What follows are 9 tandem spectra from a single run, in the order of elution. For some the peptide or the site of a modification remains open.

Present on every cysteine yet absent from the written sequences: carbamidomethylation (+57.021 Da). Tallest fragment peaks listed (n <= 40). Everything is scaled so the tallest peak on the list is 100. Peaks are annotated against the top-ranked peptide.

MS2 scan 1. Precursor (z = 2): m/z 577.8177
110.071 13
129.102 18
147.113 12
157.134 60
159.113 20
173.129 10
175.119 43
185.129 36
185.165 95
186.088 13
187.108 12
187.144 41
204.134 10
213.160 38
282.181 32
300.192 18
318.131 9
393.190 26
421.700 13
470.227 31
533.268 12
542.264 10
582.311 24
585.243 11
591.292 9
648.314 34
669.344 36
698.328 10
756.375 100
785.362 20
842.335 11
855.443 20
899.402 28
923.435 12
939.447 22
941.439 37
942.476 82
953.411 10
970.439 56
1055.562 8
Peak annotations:
110.071,imm(H)
159.113,internal SV-CO
175.119,y1+
185.165,a2+
187.108,internal SV
213.160,b2+
282.181,b3-H2O+
300.192,b3+
582.311,y6+
669.344,y7+
756.375,y8+
855.443,y9+
942.476,y10+
1055.562,y11+
Candidate peptides:
* VLSVSSGAAAHR (near certain)

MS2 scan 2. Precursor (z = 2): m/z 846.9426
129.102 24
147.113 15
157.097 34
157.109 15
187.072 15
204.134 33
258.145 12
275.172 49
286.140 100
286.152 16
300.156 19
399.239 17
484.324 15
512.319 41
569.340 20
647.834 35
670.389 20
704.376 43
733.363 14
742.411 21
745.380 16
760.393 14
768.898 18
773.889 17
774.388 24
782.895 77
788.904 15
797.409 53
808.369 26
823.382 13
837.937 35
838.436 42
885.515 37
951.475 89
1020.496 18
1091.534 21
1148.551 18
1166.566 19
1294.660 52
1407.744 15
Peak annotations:
129.102,y1-H2O+
147.113,y1+
258.145,y2-NH3+
275.172,y2+
286.152,b2+
399.239,b3+
647.834,y10++
704.376,y11++
742.411,b6+
773.889,b12++
774.388,b12++ M+1
823.382,y6+
837.937,precursor-H2O++
838.436,precursor-NH3++
951.475,y7+
1294.660,y10+
1407.744,y11+
Candidate peptides:
* Q[Deamidated]RLETIKQEYQQK (very likely)

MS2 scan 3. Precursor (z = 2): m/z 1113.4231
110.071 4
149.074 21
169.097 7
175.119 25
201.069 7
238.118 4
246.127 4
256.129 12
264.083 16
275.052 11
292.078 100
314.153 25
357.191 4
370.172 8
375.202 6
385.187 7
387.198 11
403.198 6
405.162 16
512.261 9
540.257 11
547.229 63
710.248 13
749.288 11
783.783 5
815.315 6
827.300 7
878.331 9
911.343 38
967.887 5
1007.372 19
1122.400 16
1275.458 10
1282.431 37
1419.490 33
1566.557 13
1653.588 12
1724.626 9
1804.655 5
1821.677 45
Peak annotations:
110.071,imm(H)
169.097,internal PA
175.119,y1+
238.118,internal PAS-H2O
256.129,internal PAS
264.083,a2+
292.078,b2+
370.172,y3-NH3+
387.198,y3+
403.198,internal PASF
405.162,b3+
540.257,internal PASFH
547.229,y4+
710.248,y11++
749.288,y6+
783.783,y12++
827.300,y13++
878.331,y7+
911.343,y15++
967.887,y16++
1007.372,y8+
1122.400,y9+
1282.431,y10+
1419.490,y11+
1566.557,y12+
1653.588,y13+
1724.626,y14+
1804.655,y15-NH3+
1821.677,y15+
Candidate peptides:
* MCIPASFHCDEESDCPDR (near certain)

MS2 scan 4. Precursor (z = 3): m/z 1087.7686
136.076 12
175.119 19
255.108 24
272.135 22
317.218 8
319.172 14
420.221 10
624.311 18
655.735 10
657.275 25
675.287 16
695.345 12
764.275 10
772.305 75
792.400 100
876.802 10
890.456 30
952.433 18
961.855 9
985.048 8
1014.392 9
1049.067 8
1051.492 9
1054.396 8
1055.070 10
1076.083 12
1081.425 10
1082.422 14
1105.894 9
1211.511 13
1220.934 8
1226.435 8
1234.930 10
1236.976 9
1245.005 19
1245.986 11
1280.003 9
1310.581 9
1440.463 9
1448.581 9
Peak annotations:
136.076,imm(Y)
175.119,y1+
319.172,y3+
420.221,y4+
624.311,y6+
657.275,b5+
695.345,y7+
764.275,b13++
792.400,y8+
952.433,y9+
1051.492,y10+
1211.511,y11+
1245.986,y22++
1310.581,y12+
Candidate peptides:
* RPCQN[Deamidated]GGQCHDSESSSYVCVCPAGFTGSR (very likely)
* RPCQ[Deamidated]NGGQCHDSESSSYVCVCPAGFTGSR (long shot)
Localization is not certain.

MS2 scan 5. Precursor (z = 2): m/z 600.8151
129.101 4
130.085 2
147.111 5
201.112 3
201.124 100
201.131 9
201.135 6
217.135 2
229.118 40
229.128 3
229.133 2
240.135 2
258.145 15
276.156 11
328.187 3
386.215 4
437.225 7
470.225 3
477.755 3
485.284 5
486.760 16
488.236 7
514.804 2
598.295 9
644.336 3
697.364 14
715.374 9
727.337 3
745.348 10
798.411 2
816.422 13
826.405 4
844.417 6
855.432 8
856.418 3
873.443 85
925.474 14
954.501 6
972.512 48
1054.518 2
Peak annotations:
129.101,y1-H2O+
130.085,y1-NH3+
147.111,y1+
201.124,a2+
229.118,b2+
258.145,y2-H2O+
276.156,y2+
328.187,b3+
386.215,internal GTAR
437.225,y8++
470.225,y4-H2O+
477.755,y9-H2O++
486.760,y9++
488.236,y4+
644.336,y5+
697.364,y6-H2O+
715.374,y6+
798.411,y7-H2O+
816.422,y7+
855.432,y8-H2O+
856.418,y8-NH3+
873.443,y8+
925.474,b9+
954.501,y9-H2O+
972.512,y9+
1054.518,b10+
Candidate peptides:
* DIVGTARPDEK (near certain)

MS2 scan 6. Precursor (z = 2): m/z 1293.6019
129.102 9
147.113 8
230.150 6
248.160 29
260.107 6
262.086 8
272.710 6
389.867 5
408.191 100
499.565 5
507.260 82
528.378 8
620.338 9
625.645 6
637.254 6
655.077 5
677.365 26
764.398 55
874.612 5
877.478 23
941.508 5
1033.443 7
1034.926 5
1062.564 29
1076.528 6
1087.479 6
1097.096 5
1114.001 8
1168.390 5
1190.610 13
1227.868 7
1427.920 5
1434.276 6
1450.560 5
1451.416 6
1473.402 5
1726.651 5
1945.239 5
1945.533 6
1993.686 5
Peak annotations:
129.102,y1-H2O+
147.113,y1+
230.150,y2-H2O+
248.160,y2+
260.107,internal QM
262.086,internal CT
408.191,y3+
507.260,y4+
620.338,y5+
677.365,y6+
764.398,y7+
877.478,y8+
1062.564,y10+
1087.479,b10-NH3+
1190.610,y11+
Candidate peptides:
* GPCFTVISNQMCQGQLSGIVCTK via the M+1 peak (likely)
* GPCFTVISN[Deamidated]QMCQGQLSGIVCTK (long shot)
Either deamidation, or the instrument picked a heavier isotope.

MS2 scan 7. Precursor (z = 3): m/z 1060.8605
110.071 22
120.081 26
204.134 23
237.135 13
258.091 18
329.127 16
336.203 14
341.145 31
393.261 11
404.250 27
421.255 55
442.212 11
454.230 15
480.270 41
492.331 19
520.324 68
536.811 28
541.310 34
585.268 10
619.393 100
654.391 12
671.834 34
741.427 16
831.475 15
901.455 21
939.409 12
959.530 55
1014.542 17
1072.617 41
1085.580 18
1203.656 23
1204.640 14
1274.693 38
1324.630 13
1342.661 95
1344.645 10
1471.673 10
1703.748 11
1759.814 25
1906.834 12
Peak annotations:
110.071,imm(H)
120.081,imm(F)
204.134,y2+
237.135,internal VH
258.091,internal PC
329.127,internal PCA
336.203,internal VHV
341.145,internal PDQ
393.261,a4+
404.250,y4+
421.255,b4+
442.212,internal PCAL
454.230,internal PDQL
480.270,b9++
492.331,a5+
520.324,b5+
536.811,b10++
541.310,y5+
585.268,internal PDQLM
619.393,b6+
654.391,y6+
671.834,y12++
741.427,y7+
831.475,b8+
901.455,y8+
959.530,b9+
1014.542,y9+
1072.617,b10+
1085.580,y10+
1203.656,b11+
1274.693,b12+
1342.661,y12+
1759.814,y17+
Candidate peptides:
* IAVHVVPDQLMAFGGSSEPCALCSLHSIGK (near certain)

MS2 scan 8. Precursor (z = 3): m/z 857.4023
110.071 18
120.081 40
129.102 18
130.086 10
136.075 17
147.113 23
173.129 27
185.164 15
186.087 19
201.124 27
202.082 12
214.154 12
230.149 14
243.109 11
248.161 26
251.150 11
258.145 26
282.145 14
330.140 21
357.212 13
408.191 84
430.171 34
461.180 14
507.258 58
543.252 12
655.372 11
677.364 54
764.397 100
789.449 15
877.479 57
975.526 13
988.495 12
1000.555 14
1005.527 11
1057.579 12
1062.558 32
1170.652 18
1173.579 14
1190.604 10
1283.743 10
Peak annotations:
120.081,imm(F)
129.102,y1-H2O+
130.086,y1-NH3+
147.113,y1+
173.129,internal TV-CO
186.087,internal QG
201.124,internal TV
202.082,internal SN
230.149,y2-H2O+
243.109,internal NQ
248.161,y2+
258.145,internal LSG
330.140,internal SNQ
357.212,internal SGIV
408.191,y3+
461.180,internal SNQM
507.258,y4+
677.364,y6+
764.397,y7+
877.479,y8+
1062.558,y10+
Candidate peptides:
* [Acetyl]-PCFTVISNQMCQGQLSGIVCTK (very likely)

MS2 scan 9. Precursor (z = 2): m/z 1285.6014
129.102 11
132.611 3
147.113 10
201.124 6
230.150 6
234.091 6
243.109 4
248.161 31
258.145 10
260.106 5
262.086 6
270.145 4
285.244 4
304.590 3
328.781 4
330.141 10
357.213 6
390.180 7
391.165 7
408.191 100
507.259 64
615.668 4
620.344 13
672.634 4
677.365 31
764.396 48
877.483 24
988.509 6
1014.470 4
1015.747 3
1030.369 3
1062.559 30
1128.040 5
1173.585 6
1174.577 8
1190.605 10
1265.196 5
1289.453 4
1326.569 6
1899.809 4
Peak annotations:
129.102,y1-H2O+
147.113,y1+
201.124,internal TV
230.150,y2-H2O+
234.091,internal CT-CO
243.109,internal NQ
248.161,y2+
258.145,internal LSG
260.106,internal QM
262.086,internal CT
330.141,internal SNQ
357.213,internal SGIV
390.180,y3-H2O+
391.165,y3-NH3+
408.191,y3+
507.259,y4+
620.344,y5+
677.365,y6+
764.396,y7+
877.483,y8+
988.509,y9-NH3+
1062.559,y10+
1173.585,y11-NH3+
Candidate peptides:
* [Acetyl]-PCFTVISNQMCQGQLSGIVCTK (very likely)

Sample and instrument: Source species: Homo sapiens. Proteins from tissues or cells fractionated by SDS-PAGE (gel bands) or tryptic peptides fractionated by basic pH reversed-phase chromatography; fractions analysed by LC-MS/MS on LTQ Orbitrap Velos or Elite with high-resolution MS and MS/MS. Conditions of this sample: clinical group: histologically normal; time: adult; material: urinary bladder; extract: basic reversed-phase peptide fractionation; method: basic reversed-phase fractionation, LTQ Orbitrap Elite; fraction: 05. How were the ions fragmented? By HCD.